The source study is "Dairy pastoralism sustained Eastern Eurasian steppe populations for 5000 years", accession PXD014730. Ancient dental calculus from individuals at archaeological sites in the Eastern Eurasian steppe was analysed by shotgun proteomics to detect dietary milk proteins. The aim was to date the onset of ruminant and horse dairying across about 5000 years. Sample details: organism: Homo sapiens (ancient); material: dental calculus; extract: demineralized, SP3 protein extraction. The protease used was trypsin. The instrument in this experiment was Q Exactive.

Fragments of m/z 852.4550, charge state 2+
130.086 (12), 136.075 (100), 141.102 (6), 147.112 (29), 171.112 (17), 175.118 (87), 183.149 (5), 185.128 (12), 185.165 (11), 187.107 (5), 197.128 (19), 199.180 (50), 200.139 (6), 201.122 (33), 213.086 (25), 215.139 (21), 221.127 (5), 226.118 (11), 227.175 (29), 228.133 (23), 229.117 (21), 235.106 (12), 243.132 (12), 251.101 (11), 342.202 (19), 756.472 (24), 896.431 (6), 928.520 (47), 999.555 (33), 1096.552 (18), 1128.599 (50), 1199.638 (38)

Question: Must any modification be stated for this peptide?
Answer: No, none to report.

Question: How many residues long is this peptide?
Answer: Length: 16 residues.

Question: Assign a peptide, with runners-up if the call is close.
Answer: ILDYAEAGDNIGALLR - confident

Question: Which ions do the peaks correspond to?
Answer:
| m/z | ion |
|---|---|
| 136.075 | immonium Y |
| 171.112 | internal IG |
| 175.118 | y1 |
| 185.128 | internal AL |
| 199.180 | a2 |
| 200.139 | internal NI-CO |
| 201.122 | internal LD-CO |
| 227.175 | b2 |
| 228.133 | internal NI |
| 229.117 | internal LD |
| 235.106 | internal YA |
| 342.202 | b3 |
| 756.472 | y7 |
| 928.520 | y9 |
| 999.555 | y10 |
| 1128.599 | y11 |
| 1199.638 | y12 |

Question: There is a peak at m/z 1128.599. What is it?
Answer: Peak m/z 1128.599 -> y11: the last 11 residues (EAGDNIGALLR), charge 1+.

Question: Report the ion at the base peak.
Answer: Assignment for m/z 136.075: immonium Y, i.e. the immonium ion of tyrosine.